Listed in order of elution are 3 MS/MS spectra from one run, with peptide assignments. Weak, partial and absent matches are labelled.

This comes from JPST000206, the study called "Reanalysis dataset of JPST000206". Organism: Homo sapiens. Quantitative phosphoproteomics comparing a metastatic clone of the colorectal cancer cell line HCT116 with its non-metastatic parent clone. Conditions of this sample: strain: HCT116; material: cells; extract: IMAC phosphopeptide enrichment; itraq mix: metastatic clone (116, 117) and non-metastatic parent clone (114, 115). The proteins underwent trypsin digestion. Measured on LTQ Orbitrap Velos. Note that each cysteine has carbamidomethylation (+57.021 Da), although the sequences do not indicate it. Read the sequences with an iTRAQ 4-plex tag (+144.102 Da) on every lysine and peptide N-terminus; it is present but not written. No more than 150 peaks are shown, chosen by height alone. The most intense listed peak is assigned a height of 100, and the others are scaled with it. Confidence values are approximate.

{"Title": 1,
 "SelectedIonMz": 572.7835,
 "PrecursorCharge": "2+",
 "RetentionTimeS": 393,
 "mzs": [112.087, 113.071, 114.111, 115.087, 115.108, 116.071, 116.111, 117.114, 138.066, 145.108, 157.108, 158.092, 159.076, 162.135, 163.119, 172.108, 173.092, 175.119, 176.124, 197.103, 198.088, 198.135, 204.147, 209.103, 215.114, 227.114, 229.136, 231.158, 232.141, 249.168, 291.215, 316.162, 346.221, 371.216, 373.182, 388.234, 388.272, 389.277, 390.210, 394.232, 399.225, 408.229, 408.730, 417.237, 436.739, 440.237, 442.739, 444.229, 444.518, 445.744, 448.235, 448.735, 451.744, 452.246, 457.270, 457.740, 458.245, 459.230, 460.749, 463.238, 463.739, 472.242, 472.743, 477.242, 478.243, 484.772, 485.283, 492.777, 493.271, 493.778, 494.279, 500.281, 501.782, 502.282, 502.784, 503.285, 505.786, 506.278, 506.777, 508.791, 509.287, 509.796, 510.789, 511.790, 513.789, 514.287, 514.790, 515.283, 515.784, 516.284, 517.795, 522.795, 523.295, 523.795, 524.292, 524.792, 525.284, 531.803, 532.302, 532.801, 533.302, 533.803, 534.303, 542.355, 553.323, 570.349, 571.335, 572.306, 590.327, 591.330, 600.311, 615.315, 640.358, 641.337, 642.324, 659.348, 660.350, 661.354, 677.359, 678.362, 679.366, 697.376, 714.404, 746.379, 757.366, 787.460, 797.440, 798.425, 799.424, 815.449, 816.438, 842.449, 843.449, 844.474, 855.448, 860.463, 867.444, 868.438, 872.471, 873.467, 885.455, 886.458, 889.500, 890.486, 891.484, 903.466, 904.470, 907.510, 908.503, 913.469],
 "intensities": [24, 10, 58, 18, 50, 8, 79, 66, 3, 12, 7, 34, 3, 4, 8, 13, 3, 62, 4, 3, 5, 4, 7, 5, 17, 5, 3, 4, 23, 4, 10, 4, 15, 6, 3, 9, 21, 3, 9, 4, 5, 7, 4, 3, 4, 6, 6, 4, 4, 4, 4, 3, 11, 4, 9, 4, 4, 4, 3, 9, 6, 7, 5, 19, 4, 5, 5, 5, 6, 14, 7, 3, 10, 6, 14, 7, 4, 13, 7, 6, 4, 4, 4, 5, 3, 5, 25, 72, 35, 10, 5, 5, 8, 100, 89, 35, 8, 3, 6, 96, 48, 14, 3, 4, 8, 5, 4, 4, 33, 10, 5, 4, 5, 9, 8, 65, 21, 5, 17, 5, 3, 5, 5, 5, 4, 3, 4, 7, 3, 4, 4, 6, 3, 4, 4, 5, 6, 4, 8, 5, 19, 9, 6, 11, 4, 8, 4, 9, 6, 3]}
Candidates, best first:
- SRS[Phospho]LSGTGR	0.80
- S[Phospho]RSLSGTGR	0.20
Marked peaks for the leading candidate:
175.119: y1
390.210: y4
477.242: y5
590.327: y6
232.141: b1
157.108: y1-H2O
158.092: y1-NH3
215.114: y2-NH3
316.162: y3-NH3
373.182: y4-NH3
459.230: y5-H2O
659.348: y7-H3PO4
371.216: b2-NH3
570.349: b4-H3PO4
714.404: b6-H3PO4
815.449: b7-H3PO4
408.229: b7-H3PO4++
872.471: b8-H3PO4
436.739: b8-H3PO4++
204.147: a1
523.795: precursor-H3PO4++
112.087: immonium R-NH3
145.108: cleaved tag
114.111: reporter
115.108: reporter
116.111: reporter
117.114: reporter
176.124: y1 13C
408.730: b7-H3PO4++ 13C
478.243: y5 13C
524.292: precursor-H3PO4++ 13C
524.792: precursor-H3PO4++ 13C2
591.330: y6 13C
660.350: y7-H3PO4 13C
661.354: y7-H3PO4 13C2
873.467: b8-H3PO4 13C

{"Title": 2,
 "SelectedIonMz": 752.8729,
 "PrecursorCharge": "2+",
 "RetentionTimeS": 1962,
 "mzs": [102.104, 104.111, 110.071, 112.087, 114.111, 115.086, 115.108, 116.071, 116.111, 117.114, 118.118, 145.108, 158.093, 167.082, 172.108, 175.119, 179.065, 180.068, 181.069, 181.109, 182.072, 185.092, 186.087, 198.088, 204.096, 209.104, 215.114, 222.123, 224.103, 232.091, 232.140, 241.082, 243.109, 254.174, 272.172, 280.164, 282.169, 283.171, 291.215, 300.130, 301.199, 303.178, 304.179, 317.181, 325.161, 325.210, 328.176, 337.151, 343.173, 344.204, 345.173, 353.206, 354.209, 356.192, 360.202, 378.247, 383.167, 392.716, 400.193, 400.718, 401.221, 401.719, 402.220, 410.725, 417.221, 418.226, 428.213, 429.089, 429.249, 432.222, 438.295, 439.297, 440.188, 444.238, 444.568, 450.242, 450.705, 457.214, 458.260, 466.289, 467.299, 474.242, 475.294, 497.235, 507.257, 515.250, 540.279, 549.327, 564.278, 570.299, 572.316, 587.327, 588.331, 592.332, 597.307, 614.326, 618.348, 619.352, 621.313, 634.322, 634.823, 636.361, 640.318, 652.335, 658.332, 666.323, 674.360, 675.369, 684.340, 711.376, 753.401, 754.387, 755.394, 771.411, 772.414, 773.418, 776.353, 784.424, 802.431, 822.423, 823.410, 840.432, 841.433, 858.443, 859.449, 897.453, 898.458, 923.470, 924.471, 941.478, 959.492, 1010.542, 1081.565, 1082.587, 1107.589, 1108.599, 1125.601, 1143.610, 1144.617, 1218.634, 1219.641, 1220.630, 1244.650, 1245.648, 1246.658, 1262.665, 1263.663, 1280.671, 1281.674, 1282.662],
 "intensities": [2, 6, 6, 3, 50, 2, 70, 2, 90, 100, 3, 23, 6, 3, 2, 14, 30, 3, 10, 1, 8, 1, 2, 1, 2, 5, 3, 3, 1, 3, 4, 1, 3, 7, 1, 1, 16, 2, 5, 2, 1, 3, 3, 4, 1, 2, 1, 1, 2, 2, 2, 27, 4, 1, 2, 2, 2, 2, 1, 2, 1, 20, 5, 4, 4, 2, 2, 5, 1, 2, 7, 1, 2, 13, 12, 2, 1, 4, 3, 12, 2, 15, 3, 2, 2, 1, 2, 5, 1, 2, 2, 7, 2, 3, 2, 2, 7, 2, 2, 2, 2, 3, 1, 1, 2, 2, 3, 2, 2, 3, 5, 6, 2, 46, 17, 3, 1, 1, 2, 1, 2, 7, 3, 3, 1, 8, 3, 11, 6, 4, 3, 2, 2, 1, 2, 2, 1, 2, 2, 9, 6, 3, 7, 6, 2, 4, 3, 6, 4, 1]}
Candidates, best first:
- HALTS[Phospho]PSLGGQGR	0.75
- HALT[Phospho]SPSLGGQGR	0.25
Marked peaks for the leading candidate:
175.119: y1
232.140: y2
360.202: y3
417.221: y4
474.242: y5
587.327: y6
674.360: y7
771.411: y8
282.169: b1
353.206: b2
466.289: b3
158.093: y1-NH3
215.114: y2-NH3
343.173: y3-NH3
400.193: y4-NH3
457.214: y5-NH3
570.299: y6-NH3
840.432: y9-H3PO4
941.478: y10-H3PO4
1125.601: y12-H3PO4
549.327: b4-H2O
636.361: b5-H3PO4
410.725: b7-H3PO4++
450.705: b7-H2O++
564.278: b10-H2O++
254.174: a1
325.210: a2
438.295: a3
167.082: internal-PS-H2O
185.092: internal-PS
186.087: internal-GQ
243.109: internal-GGQ
300.130: internal-GGQG
356.192: internal-LGGQ
540.279: internal-PSLGGQ
110.071: immonium H
112.087: immonium R-NH3
145.108: cleaved tag
114.111: reporter
115.108: reporter
116.111: reporter
117.114: reporter
118.118: reporter 13C
283.171: b1 13C
354.209: b2 13C
418.226: y4 13C
439.297: a3 13C
467.299: b3 13C
588.331: y6 13C
675.369: y7 13C
772.414: y8 13C
773.418: y8 13C2
841.433: y9-H3PO4 13C

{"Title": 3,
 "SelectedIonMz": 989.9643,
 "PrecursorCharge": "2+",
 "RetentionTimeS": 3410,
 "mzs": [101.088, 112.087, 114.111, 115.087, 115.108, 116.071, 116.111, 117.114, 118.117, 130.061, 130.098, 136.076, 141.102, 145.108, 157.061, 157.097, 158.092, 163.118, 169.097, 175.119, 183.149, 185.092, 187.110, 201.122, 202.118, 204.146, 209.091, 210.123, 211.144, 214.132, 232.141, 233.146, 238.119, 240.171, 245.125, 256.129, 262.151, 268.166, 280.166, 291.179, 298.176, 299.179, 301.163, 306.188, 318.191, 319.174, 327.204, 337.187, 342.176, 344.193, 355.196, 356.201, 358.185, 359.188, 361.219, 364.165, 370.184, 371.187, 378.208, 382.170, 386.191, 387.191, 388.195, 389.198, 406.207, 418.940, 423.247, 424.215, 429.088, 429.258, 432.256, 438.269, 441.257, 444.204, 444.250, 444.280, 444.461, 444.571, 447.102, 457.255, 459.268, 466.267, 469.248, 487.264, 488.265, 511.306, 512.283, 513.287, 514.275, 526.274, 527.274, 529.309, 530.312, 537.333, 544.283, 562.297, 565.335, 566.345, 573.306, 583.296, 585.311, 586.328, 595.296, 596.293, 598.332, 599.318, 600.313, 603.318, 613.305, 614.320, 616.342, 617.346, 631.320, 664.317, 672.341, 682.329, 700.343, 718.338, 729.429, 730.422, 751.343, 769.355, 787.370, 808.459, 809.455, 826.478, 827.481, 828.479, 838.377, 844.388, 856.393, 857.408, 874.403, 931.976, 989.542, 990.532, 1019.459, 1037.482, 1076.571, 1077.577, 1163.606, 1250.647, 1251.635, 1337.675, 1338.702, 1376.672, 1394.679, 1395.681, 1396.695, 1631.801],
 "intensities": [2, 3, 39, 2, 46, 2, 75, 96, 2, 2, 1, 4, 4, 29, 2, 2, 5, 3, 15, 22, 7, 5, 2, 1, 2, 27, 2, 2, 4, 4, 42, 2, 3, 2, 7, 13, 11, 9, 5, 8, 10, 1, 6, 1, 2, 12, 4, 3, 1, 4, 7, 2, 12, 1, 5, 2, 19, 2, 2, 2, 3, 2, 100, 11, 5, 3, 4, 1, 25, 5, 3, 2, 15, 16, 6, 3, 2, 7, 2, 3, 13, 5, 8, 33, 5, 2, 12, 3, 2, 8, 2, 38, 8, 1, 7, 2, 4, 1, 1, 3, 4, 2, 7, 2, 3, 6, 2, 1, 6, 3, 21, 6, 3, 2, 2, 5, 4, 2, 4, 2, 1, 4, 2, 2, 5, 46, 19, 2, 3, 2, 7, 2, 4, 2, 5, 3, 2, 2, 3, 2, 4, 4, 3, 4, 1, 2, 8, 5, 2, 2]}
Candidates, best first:
- SSS[Phospho]VGSSSSYPISPAVSR	0.95
Bond coverage: 15 of 17; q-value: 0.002
Marked peaks:
175.119: y1
262.151: y2
361.219: y3
432.256: y4
529.309: y5
616.342: y6
729.429: y7
826.478: y8
1076.571: y10
1163.606: y11
1250.647: y12
1337.675: y13
1394.679: y14
874.403: y17++
232.141: b1
319.174: b2
158.092: y1-NH3
245.125: y2-NH3
344.193: y3-NH3
512.283: y5-NH3
598.332: y6-H2O
599.318: y6-NH3
809.455: y8-NH3
573.306: y11-H2O++
1376.672: y14-H2O
301.163: b2-H2O
388.195: b3-H3PO4
487.264: b4-H3PO4
544.283: b5-H3PO4
631.320: b6-H3PO4
204.146: a1
291.179: a2
141.102: internal-PA-CO
157.097: internal-VG
169.097: internal-PA
183.149: internal-PI-CO
185.092: internal-SP
187.110: internal-VS
201.122: internal-IS
211.144: internal-PI
238.119: internal-SPA-H2O
256.129: internal-SPA
268.166: internal-PAV
280.166: internal-PIS-H2O
298.176: internal-PIS
355.196: internal-SPAV
466.267: internal-PISPA
565.335: internal-PISPAV
112.087: immonium R-NH3
136.076: immonium Y
145.108: cleaved tag
114.111: reporter
115.108: reporter
116.111: reporter
117.114: reporter
118.117: reporter 13C
233.146: b1 13C
299.179: internal-PIS 13C
356.201: internal-SPAV 13C
389.198: b3-H3PO4 13C
488.265: b4-H3PO4 13C
513.287: y5-NH3 13C
530.312: y5 13C
566.345: internal-PISPAV 13C
600.313: y6-NH3 13C
617.346: y6 13C
730.422: y7 13C
827.481: y8 13C
828.479: y8 13C2
1077.577: y10 13C
1251.635: y12 13C
1395.681: y14 13C
1396.695: y14 13C2